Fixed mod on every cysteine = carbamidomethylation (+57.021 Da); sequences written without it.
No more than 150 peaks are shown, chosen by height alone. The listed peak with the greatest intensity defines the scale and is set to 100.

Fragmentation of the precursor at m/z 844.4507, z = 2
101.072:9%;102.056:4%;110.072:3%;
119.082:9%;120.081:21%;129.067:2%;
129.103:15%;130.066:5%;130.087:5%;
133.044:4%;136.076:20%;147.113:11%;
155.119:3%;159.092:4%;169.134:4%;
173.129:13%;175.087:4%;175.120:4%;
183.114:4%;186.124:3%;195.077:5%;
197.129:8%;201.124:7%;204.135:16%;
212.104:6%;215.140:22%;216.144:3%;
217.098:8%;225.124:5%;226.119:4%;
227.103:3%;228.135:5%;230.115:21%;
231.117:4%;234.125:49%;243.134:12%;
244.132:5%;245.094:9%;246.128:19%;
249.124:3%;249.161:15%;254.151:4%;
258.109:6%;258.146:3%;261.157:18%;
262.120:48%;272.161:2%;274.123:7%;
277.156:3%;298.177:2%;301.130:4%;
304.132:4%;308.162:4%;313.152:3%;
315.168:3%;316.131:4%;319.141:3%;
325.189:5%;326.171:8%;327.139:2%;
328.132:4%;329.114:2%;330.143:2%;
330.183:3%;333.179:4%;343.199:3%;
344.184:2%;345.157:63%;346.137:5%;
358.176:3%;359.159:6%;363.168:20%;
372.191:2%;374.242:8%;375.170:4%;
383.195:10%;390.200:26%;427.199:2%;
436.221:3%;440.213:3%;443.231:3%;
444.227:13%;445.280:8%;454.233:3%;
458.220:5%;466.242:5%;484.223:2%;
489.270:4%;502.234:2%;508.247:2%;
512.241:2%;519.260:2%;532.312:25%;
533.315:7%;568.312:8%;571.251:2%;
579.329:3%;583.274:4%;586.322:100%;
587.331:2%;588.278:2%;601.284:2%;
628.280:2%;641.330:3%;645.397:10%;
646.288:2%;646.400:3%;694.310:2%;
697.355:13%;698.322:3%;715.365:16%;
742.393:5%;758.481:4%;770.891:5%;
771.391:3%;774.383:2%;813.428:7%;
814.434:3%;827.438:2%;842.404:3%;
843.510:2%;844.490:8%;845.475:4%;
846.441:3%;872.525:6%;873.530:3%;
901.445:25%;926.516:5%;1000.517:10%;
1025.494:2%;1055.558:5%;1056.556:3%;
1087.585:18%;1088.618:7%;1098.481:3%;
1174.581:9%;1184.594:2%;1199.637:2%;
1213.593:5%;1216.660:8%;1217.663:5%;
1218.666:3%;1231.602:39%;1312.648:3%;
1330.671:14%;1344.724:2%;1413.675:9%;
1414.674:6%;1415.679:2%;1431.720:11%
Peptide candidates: {"ELTQESQNLISALNK": 0.99}
Elemental formula: C71H122N20O27
Bond coverage: 12 of 14
Source protein: Mitochondrial 37S ribosomal protein MRP4 (CAALFM_C603730CA, A0A1D8PQ89)
Position in protein: 74-88
Protein's organism: Candida albicans
Fragment matches: immonium Q = 101.072, a1 = 102.056, y1-H2O = 129.103, y1-NH3 = 130.087, y1 = 147.113, a2 = 215.140, a2+i = 216.144, b2-H2O = 225.124, b2 = 243.134, y2-NH3 = 244.132, y2 = 261.157, b3-H2O = 326.171, b3 = 344.184, y3 = 374.242, y4 = 445.280, b4-H2O = 454.233, y5 = 532.312, y5+i = 533.315, b5-H2O = 583.274, b5 = 601.284, y6 = 645.397, y6+i = 646.400, y7 = 758.481, y8 = 872.525, y8+i = 873.530, b9-H2O = 1025.494, y11-NH3 = 1199.637, y11 = 1216.660, y11+i = 1217.663, y11+2i = 1218.666, y12 = 1344.724

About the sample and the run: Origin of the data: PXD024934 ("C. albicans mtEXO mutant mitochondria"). The specimen is from Candida albicans. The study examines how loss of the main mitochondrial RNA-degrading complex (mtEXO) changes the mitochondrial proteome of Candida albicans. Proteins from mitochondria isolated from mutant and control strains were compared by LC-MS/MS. Sample conditions: material: isolated mitochondria; extract: FASP trypsin digest. The digesting enzyme was trypsin. These are HCD spectra acquired on LTQ Orbitrap Elite.